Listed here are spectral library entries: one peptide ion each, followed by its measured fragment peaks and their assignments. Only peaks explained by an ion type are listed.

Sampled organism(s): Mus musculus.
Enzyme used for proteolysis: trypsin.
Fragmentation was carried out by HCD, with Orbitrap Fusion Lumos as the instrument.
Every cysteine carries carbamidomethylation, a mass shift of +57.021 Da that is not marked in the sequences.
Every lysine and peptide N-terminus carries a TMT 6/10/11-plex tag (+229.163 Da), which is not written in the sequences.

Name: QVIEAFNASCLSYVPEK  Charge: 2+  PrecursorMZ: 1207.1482
602.371;100 y3|230.170;75 intact tag|376.276;46 y1|
770.460;41 b5|699.425;40 b4|358.229;35 b1|
457.298;34 b2|136.076;22 imm. Y|917.527;21 b6|
570.382;17 b3|1031.573;13 b7|951.532;12 y6|
1549.798;12 b12|429.303;12 a2
Match probability: 0.99